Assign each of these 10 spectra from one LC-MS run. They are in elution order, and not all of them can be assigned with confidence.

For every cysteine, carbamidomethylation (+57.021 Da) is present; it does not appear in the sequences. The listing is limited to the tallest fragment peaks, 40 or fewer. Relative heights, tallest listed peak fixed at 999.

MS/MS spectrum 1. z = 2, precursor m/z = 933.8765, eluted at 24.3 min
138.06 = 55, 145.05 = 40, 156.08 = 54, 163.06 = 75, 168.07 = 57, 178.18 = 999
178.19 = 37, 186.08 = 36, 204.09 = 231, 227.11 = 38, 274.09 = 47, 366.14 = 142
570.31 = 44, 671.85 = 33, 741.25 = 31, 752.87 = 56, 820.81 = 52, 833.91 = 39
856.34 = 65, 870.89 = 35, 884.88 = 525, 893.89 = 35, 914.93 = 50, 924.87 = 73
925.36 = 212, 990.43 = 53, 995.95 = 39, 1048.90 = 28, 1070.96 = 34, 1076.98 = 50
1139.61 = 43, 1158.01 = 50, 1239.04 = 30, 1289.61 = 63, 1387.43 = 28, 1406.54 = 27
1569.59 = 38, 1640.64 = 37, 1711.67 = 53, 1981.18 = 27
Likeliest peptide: NHRESNS(ph)NQCVYAAH (speculative); NHRES(ph)NSNQCVYAAH (speculative)
Assignments (best match): y1 156.08, y2 227.11, b13^2 820.81, b14^2 856.34, precursor-H3PO4^2 884.88, precursor-H2O^2 924.87, precursor-NH3^2 925.36, b11 1406.54, b12 1569.59, b13 1640.64, b14 1711.67

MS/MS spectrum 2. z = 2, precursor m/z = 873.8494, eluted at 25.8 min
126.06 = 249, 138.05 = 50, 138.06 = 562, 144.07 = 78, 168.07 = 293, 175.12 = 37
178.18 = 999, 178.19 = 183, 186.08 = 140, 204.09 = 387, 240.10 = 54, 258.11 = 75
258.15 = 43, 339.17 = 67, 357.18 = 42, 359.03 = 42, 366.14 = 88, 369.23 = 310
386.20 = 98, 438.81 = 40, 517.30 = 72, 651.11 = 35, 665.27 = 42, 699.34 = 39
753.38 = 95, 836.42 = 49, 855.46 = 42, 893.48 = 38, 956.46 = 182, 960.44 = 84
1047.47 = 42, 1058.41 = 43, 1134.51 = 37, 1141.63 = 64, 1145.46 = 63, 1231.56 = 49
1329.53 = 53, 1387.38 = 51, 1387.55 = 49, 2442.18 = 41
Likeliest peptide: ASDSGPSSSSSSSSS(ph)PPR (tentative); ASDSGPSSSSSSS(ph)SSPPR (speculative); ASDSGPSSSSSSSS(ph)SPPR (speculative); ASDSGPSSSSSS(ph)SSSPPR (speculative)
Assignments (best match): y1 175.12, y3 369.23, y13^2 665.27, y7-H3PO4 699.34, y10-H3PO4 960.44, y11-H3PO4 1047.47, y10 1058.41, y12-H3PO4 1134.51, y11 1145.46, y13-H3PO4 1231.56, y13 1329.53

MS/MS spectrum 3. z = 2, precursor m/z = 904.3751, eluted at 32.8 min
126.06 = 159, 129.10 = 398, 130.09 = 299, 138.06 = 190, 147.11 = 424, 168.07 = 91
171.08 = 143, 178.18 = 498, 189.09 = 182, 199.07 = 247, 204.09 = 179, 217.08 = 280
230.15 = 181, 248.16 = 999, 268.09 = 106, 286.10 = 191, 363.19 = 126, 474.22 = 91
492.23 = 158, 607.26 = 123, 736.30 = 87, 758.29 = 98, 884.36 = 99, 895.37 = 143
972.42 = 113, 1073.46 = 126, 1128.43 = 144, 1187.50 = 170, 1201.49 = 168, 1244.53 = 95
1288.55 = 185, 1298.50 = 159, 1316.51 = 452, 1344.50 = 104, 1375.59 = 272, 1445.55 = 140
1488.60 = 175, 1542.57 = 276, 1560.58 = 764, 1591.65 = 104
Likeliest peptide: ESSESTNTTIEDEDTK and a sodium ion in place of a proton (+21.982 Da), position not fixed by the fragments (good)
Assignments: y1-H2O 129.10, y1-NH3 130.09, y1 147.11, a2 189.09, b2-H2O 199.07, b2 217.08, y2-H2O 230.15, y2 248.16, b3-H2O 286.10, y3 363.19, y4-H2O 474.22, y4 492.23, y5 607.26, y6 758.29, precursor-H2O^2 895.37, y8 972.42, y9 1073.46, y10 1187.50, b11 1201.49, y11 1288.55, b12-H2O 1298.50, b12 1316.51, y12 1375.59, b13 1445.55, b14-H2O 1542.57, b14 1560.58, y14 1591.65

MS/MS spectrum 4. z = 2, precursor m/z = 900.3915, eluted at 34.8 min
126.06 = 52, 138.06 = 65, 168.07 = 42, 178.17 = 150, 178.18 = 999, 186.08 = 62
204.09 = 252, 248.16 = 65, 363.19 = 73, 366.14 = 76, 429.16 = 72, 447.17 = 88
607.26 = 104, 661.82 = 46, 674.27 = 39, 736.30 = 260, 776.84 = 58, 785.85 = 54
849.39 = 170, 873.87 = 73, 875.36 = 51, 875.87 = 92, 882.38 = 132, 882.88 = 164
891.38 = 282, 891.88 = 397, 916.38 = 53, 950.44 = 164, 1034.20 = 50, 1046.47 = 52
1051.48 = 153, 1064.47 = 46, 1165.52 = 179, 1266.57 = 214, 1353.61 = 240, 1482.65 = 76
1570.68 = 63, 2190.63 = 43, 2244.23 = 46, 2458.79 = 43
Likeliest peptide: E(me)SSESTNTTIEDEDTK (good)
Formula: C70H114N18O37 | Mass error: +5.1 ppm | Backbone bonds with an ion: 11 of 15 | Order not fixed by the main ion series: E1-S3, D12-E13, T15-K16
Assignments: y2 248.16, y3 363.19, b4-H2O 429.16, b4 447.17, y5 607.26, y6 736.30, y7 849.39, precursor-H2O^2 891.38, precursor-NH3^2 891.88, y8 950.44, b10-H2O 1046.47, y9 1051.48, b10 1064.47, y10 1165.52, y11 1266.57, y12 1353.61, y13 1482.65

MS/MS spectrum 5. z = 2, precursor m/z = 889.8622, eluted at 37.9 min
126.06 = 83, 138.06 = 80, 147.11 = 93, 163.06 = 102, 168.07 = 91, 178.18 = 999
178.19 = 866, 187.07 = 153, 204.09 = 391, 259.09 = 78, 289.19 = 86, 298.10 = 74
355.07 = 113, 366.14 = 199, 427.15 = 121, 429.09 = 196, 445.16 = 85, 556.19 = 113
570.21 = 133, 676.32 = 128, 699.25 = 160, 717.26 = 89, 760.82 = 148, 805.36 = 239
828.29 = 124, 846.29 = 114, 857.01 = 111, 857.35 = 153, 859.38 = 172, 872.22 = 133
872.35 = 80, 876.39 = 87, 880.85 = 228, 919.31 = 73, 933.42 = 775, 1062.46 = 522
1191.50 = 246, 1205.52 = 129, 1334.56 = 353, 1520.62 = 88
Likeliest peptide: EEGEE(me)EEGAEEEEAAK (tentative); EEGEEE(me)EGAEEEEAAK (tentative)
From protein: Neurofilament light polypeptide (Nefl, P08551) | Protein's organism: Mus musculus
Assignments (best match): y1 147.11, int EG 187.07, b2 259.09, y3 289.19, b3-H2O 298.10, b4-H2O 427.15, b4 445.16, b5-H2O 570.21, y6 676.32, b6-H2O 699.25, b6 717.26, y14^2 760.82, y7 805.36, b7-H2O 828.29, b7 846.29, y8 876.39, precursor-H2O^2 880.85, y9 933.42, y10 1062.46, y11 1191.50, y12 1334.56, y14 1520.62

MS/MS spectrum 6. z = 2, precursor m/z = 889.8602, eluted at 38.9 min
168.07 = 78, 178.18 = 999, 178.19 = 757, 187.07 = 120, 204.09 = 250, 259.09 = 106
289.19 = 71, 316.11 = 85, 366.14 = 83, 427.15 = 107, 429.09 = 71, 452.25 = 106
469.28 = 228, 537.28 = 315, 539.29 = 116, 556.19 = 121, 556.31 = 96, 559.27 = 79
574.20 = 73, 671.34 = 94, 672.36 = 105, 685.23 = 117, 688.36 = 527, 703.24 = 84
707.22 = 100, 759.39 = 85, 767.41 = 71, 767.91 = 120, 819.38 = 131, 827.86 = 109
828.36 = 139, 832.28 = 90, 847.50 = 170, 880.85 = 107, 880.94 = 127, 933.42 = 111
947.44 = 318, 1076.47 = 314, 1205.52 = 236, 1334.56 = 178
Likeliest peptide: EEGEEEEGAEEEE(me)AAK (speculative); EEGEEEEGAE(me)EEEAAK (speculative); EEGEEEEGAEE(me)EEAAK (speculative); EEGEEEEGAEEE(me)EAAK (speculative)
From protein: Neurofilament light polypeptide (Nefl, P08551) | Protein's organism: Mus musculus
Assignments (best match): b2 259.09, y3 289.19, b3 316.11, b4-H2O 427.15, b5-H2O 556.19, b5 574.20, b6-H2O 685.23, b6 703.24, y7 819.38, b7 832.28, precursor-H2O^2 880.85, y9 947.44, y10 1076.47, y11 1205.52, y12 1334.56

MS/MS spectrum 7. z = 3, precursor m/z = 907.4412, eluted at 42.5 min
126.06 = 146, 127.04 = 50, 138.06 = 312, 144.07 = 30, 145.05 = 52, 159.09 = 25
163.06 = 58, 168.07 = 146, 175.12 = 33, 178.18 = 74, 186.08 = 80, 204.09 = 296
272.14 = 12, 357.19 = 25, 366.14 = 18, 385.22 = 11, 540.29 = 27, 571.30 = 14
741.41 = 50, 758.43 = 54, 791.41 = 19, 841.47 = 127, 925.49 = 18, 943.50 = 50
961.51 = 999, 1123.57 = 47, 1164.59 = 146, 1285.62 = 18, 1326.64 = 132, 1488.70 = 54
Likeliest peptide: YRYQDEDGPHDHSLPRLTHEVR (speculative); VLDGLTAGSSSASQQQQQQ(deam)QHPPGNR (speculative); VLDGLTAGSSSASQQQQQQQ(deam)HPPGNR (speculative); VLDGLTAGSSSASQQQQQ(deam)QQHPPGNR (speculative)
Assignments (best match): y1 175.12, y3-H2O 385.22, y4 540.29

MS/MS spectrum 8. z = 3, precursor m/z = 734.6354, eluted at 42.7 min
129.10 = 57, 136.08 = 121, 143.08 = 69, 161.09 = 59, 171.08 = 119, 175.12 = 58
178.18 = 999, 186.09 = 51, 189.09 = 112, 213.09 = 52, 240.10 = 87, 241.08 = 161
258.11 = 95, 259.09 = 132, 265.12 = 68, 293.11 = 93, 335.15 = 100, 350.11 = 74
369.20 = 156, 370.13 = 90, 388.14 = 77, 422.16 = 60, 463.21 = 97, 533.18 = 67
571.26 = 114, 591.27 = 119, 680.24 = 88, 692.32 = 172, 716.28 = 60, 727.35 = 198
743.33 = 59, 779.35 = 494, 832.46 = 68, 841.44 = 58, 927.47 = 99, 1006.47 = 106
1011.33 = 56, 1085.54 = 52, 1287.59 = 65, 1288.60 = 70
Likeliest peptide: YEEEEEEEEGGISTQQCR (firm)
Formula: C87H132N24O41S | Mass error: +6.4 ppm | Backbone bonds with an ion: 10 of 17 | From protein: Prickle-like protein 2 (Prickle2, Q80Y24) | Protein's organism: Mus musculus | Order not fixed by the main ion series: Y1-E2, G10-I12
Assignments: Y immonium 136.08, y1 175.12, a2 265.12, b2 293.11, y2 335.15, int EEE-H2O 370.13, int EEE 388.14, b3 422.16, y3 463.21, b4-H2O 533.18, y4 591.27, b5 680.24, y5 692.32, y6 779.35, y9 1006.47

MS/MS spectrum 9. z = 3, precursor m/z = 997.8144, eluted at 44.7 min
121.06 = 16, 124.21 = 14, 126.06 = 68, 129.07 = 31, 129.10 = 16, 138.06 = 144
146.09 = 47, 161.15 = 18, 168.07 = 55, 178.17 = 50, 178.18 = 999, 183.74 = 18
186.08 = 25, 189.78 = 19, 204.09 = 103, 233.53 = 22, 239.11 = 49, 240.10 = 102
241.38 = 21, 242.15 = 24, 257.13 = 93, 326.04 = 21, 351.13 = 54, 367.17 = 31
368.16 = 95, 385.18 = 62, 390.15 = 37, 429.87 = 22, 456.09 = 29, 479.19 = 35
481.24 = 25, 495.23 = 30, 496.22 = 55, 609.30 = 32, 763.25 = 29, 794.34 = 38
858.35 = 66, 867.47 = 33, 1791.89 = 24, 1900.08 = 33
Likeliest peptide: QQQQLLIQQQQQQQQQQPQ(deam)QNHM(ox)S with an M+1 precursor (tentative)
Assignments: b2-H2O 239.11, b2-NH3 240.10, b2 257.13, b3-H2O 367.17, b3-NH3 368.16, b3 385.18, y3 390.15, b4-H2O 495.23, b4-NH3 496.22, b5-NH3 609.30, y7-CH4SO 794.34, y7 858.35

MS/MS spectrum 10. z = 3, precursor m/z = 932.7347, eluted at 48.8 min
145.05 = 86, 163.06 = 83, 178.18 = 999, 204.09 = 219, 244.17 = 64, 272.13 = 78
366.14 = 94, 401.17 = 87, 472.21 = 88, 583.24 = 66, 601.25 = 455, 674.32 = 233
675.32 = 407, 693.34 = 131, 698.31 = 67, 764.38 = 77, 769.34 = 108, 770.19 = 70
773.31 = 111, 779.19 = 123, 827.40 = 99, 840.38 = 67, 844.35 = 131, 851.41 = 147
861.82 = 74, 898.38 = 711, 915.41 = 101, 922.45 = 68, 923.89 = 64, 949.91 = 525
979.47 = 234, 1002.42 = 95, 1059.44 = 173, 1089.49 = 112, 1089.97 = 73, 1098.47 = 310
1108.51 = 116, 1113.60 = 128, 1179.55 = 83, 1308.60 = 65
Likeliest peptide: unidentified

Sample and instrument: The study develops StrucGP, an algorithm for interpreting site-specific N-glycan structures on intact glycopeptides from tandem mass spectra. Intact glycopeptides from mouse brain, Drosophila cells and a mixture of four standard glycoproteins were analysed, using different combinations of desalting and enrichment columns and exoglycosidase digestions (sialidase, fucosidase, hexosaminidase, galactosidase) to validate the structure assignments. Recorded for this sample: organism: Mus musculus; material: brain; treatment: fucosidase. Peptides were generated by digestion with trypsin. Fragmentation by HCD; spectra measured on Orbitrap Fusion Lumos.